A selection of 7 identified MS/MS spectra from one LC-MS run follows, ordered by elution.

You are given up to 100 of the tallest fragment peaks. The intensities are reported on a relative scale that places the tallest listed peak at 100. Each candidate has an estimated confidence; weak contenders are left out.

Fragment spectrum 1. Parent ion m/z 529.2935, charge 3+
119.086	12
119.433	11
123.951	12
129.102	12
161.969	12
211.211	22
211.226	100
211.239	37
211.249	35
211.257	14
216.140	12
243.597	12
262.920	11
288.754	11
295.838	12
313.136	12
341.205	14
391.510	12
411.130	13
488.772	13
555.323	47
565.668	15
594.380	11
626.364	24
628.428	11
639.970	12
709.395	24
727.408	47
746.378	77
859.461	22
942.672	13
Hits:
- RAVVEATLGEERQK	probable
Organism: Cupriavidus necator
Annotated peaks:
216.140	y3²⁺
746.378	y6
859.461	y7
555.323	b5
626.364	b6
727.408	b7
129.102	y1-H2O
709.395	b7-H2O

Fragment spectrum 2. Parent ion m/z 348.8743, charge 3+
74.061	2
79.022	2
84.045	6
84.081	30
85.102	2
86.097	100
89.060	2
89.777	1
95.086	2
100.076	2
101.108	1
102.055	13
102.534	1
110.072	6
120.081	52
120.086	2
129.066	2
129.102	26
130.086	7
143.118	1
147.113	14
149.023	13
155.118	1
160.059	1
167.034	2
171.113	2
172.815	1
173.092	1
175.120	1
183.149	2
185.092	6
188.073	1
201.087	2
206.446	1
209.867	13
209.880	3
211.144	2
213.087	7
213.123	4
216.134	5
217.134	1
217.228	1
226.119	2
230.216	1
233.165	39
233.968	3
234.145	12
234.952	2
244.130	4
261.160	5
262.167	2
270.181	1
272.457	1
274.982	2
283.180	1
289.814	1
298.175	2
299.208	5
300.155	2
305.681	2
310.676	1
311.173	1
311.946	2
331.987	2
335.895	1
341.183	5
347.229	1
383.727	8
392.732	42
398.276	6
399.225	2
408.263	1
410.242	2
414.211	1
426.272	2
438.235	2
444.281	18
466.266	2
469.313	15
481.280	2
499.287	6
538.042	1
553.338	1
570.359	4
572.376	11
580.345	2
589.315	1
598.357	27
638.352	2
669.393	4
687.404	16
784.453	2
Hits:
- IFPDKPISK	confident
Organism: Cupriavidus necator
Annotated peaks:
147.113	y1
74.061	y1²⁺
234.145	y2
347.229	y3
444.281	y4
572.376	y5
687.404	y6
784.453	y7
392.732	y7²⁺
466.266	y8²⁺
261.160	b2
129.102	y1-H2O
130.086	y1-NH3
216.134	y2-H2O
426.272	y4-H2O
669.393	y6-H2O
383.727	y7-H2O²⁺
341.183	b6-NH3²⁺
233.165	a2
183.149	internal PI-CO
185.092	internal PD-CO
211.144	internal PI
213.087	internal PD
244.130	internal DK
298.175	internal PIS
438.235	internal PDKP
638.352	internal PDKPIS
84.081	immonium K-NH3
86.097	immonium L/I
101.108	immonium K
120.081	immonium F

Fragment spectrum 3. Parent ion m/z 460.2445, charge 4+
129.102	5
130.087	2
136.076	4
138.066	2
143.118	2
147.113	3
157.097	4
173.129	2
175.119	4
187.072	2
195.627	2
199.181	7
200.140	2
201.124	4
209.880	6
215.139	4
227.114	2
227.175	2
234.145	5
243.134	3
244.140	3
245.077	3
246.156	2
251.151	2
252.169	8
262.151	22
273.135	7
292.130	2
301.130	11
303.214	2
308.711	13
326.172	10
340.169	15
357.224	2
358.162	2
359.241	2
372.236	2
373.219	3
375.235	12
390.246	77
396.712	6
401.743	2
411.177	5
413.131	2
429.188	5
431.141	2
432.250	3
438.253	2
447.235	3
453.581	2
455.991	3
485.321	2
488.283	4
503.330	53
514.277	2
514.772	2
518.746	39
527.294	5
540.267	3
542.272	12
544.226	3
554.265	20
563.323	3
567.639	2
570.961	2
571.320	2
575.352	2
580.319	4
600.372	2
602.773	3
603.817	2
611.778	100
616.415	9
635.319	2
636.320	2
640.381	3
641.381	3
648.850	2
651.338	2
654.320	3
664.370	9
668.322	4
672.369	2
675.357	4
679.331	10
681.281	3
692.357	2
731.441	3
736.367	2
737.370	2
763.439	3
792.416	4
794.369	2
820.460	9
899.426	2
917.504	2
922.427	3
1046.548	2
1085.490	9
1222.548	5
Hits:
- HYQLHLEDADLISRK	confident
Organism: Cupriavidus necator
Annotated peaks:
147.113	y1
303.214	y2
390.246	y3
195.627	y3²⁺
503.330	y4
252.169	y4²⁺
616.415	y5
308.711	y5²⁺
731.441	y6
401.743	y7²⁺
917.504	y8
1046.548	y9
580.319	y10²⁺
648.850	y11²⁺
567.639	y14³⁺
301.130	b2
429.188	b3
542.272	b4
679.331	b5
340.169	b5²⁺
227.114	b5³⁺
792.416	b6
396.712	b6²⁺
518.746	b8²⁺
554.265	b9²⁺
1222.548	b10
611.778	b10²⁺
668.322	b11²⁺
129.102	y1-H2O
130.087	y1-NH3
372.236	y3-H2O
373.219	y3-NH3
485.321	y4-H2O
514.772	y9-H2O²⁺
571.320	y10-H2O²⁺
411.177	b3-H2O
602.773	b10-H2O²⁺
273.135	a2
514.277	a4
651.338	a5
455.991	precursor-NH3⁴⁺
173.129	internal IS-CO
187.072	internal DA
199.181	internal LI-CO
201.124	internal IS
215.139	internal LE-CO
227.175	internal LI
243.134	internal LE
244.140	internal SR
245.077	internal ED
251.151	internal LH
292.130	internal YQ
357.224	internal ISR
358.162	internal LED
431.141	internal EDAD
136.076	immonium Y
Likely interfering peptide: ARDALLTM[Oxidation]ELAR (3+), giving y1 175.119, y2 246.156, y3 359.241, y4 488.283, b5 527.294, y5 635.319, b6 640.381, y6 736.367

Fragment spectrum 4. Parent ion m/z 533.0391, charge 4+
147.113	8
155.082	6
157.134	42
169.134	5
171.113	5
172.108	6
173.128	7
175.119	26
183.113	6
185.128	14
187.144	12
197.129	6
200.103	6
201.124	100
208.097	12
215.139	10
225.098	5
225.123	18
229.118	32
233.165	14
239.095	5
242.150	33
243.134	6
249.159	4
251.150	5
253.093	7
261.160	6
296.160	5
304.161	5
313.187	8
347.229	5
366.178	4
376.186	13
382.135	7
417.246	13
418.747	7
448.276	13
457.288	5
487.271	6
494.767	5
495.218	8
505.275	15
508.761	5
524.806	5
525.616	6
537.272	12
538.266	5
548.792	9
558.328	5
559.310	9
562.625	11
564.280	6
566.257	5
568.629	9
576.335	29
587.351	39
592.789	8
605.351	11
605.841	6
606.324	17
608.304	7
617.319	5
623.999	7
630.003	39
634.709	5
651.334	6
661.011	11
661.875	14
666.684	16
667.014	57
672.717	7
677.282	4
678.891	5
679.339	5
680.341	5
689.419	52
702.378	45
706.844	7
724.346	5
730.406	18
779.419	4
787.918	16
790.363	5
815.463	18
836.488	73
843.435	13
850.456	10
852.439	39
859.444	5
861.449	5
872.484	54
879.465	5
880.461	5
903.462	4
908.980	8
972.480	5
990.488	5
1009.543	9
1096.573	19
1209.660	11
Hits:
- LQAIEDHLISHGLDGLLER	confident
Organism: Cupriavidus necator
Annotated peaks:
175.119	y1
304.161	y2
417.246	y3
587.351	y5
702.378	y6
815.463	y7
872.484	y8
1009.543	y9
505.275	y9²⁺
1096.573	y10
548.792	y10²⁺
1209.660	y11
661.875	y12²⁺
730.406	y13²⁺
487.271	y13³⁺
787.918	y14²⁺
525.616	y14³⁺
852.439	y15²⁺
568.629	y15³⁺
908.980	y16²⁺
606.324	y16³⁺
630.003	y17³⁺
242.150	b2
313.187	b3
843.435	y15-H2O²⁺
225.123	b2-NH3
296.160	b3-NH3
903.462	b8-NH3
366.178	internal DHL
382.135	internal EDH
495.218	internal IEDH

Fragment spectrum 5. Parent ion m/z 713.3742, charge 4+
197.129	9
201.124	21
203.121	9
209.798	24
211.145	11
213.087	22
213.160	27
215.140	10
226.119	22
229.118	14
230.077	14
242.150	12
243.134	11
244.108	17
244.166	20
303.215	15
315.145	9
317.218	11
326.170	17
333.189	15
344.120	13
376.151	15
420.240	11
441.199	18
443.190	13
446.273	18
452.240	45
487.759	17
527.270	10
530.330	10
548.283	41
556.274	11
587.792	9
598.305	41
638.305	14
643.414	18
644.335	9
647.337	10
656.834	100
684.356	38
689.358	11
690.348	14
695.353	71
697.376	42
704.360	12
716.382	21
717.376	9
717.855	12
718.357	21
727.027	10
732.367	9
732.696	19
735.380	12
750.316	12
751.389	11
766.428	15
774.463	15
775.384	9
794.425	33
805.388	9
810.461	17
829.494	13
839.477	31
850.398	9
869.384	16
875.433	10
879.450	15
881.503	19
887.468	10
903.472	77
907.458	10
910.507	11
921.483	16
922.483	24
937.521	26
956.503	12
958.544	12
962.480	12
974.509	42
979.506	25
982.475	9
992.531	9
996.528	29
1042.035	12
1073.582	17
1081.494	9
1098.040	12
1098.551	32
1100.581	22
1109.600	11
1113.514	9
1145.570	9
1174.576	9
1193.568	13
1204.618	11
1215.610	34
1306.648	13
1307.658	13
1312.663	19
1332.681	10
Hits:
- VLDNNVISNHWLIQMVAPQM[Oxidation]IDRK	probable
Organism: Cupriavidus necator
Annotated peaks:
303.215	y2
903.472	y7
452.240	y7²⁺
974.509	y8
487.759	y8²⁺
1073.582	y9
1204.618	y10
1332.681	y11
1042.035	y17²⁺
213.160	b2
556.274	b5
839.477	y7-CH4SO
420.240	y7-CH4SO²⁺
910.507	y8-CH4SO
956.503	y8-H2O
697.376	precursor-CH4SO⁴⁺
Likely interfering peptide: IPDYYMNLVAVK (2+), giving b2 211.145, y3 317.218, b3 326.170, y6 643.414, y8 937.521, y9 1100.581, y10 1215.610, y11 1312.663

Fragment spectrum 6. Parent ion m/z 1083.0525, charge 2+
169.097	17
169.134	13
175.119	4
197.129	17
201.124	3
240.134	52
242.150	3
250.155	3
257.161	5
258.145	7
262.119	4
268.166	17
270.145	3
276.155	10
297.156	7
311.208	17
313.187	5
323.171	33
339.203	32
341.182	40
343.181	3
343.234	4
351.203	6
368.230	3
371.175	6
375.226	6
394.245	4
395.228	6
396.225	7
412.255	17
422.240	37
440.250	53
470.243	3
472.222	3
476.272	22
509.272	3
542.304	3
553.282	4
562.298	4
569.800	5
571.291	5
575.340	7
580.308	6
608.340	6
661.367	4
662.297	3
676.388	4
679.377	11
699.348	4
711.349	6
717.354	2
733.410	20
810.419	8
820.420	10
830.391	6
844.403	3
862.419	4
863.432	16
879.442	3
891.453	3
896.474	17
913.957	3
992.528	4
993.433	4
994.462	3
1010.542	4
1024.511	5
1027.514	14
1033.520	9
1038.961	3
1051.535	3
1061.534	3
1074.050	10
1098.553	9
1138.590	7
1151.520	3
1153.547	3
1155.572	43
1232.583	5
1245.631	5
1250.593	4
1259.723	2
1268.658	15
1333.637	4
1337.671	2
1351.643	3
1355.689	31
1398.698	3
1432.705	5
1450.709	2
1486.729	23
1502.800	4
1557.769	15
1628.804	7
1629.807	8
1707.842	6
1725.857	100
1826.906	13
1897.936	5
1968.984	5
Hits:
- VPAATPAAMSLGAMYGTVTVEK	confident
Organism: Cupriavidus necator
Annotated peaks:
276.155	y2
375.226	y3
476.272	y4
575.340	y5
676.388	y6
733.410	y7
896.474	y8
1027.514	y9
1098.553	y10
1155.572	y11
1268.658	y12
1355.689	y13
1486.729	y14
1557.769	y15
1628.804	y16
1725.857	y17
863.432	y17²⁺
1826.906	y18
913.957	y18²⁺
1897.936	y19
1968.984	y20
1033.520	y21²⁺
197.129	b2
268.166	b3
339.203	b4
440.250	b5
608.340	b7
679.377	b8
810.419	b9
1010.542	b11
1138.590	b13
1432.705	b15
258.145	y2-H2O
1337.671	y13-H2O
1707.842	y17-H2O
1024.511	y21-H2O²⁺
250.155	b3-H2O
422.240	b5-H2O
661.367	b8-H2O
879.442	b10-H2O
992.528	b11-H2O
169.134	a2
311.208	a4
412.255	a5
1074.050	precursor-H2O²⁺
169.097	internal PA
201.124	internal SL
240.134	internal PAA
242.150	internal LGA
270.145	internal ATP
341.182	internal PAAT
371.175	internal PAAM
509.272	internal PAATPA
571.291	internal PAAMSL
1629.807	y16 13C

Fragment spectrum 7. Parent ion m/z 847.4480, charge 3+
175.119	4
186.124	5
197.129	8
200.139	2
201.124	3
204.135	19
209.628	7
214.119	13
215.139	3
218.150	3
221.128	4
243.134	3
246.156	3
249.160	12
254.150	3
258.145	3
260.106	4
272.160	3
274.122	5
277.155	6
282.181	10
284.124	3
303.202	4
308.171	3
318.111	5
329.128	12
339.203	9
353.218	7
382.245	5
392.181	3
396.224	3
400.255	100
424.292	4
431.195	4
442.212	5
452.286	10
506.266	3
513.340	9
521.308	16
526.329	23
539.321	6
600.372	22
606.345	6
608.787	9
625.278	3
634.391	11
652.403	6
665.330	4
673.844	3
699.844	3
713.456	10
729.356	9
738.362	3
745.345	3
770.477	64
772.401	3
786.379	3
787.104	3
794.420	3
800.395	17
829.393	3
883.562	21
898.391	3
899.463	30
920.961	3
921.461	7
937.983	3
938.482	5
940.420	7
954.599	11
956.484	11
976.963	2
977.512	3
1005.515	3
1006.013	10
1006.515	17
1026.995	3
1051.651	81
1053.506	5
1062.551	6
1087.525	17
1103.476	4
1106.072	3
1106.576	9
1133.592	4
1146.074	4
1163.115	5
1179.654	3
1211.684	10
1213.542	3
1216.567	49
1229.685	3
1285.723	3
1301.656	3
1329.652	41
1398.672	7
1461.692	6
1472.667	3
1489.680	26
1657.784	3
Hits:
- LYDTVHAVGMELC[Carbamidomethyl]PALGISIPVGK	confident
Organism: Cupriavidus necator
Annotated peaks:
204.135	y2
303.202	y3
400.255	y4
513.340	y5
600.372	y6
713.456	y7
770.477	y8
883.562	y9
954.599	y10
1051.651	y11
526.329	y11²⁺
1211.684	y12
606.345	y12²⁺
277.155	b2
392.181	b3
729.356	b6
800.395	b7
899.463	b8
956.484	b9
1087.525	b10
1216.567	b11
608.787	b11²⁺
1329.652	b12
665.330	b12²⁺
1489.680	b13
745.345	b13²⁺
1657.784	b15
829.393	b15²⁺
186.124	y2-H2O
382.245	y4-H2O
938.482	b9-H2O
249.160	a2
772.401	a7
1301.656	a12
1461.692	a13
197.129	internal PV
201.124	internal TV
215.139	internal EL-CO
243.134	internal EL
254.150	internal PVG
258.145	internal GIS
274.122	internal LC[Carbamidomethyl]
282.181	internal PAL
308.171	internal VHA
318.111	internal GME
329.128	internal C[Carbamidomethyl]PA
339.203	internal PALG
431.195	internal GMEL
442.212	internal LC[Carbamidomethyl]PA
452.286	internal PALGI
539.321	internal PALGIS

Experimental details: The biological source of the sample is Cupriavidus necator H16. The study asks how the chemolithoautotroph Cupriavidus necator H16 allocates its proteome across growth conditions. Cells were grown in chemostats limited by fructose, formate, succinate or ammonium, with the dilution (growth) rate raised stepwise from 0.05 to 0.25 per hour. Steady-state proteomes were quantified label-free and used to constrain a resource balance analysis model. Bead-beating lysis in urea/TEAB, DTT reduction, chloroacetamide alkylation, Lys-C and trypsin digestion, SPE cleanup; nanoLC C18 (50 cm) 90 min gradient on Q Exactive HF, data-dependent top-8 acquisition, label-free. Proteins were digested with trypsin. These are HCD spectra acquired on Q Exactive HF.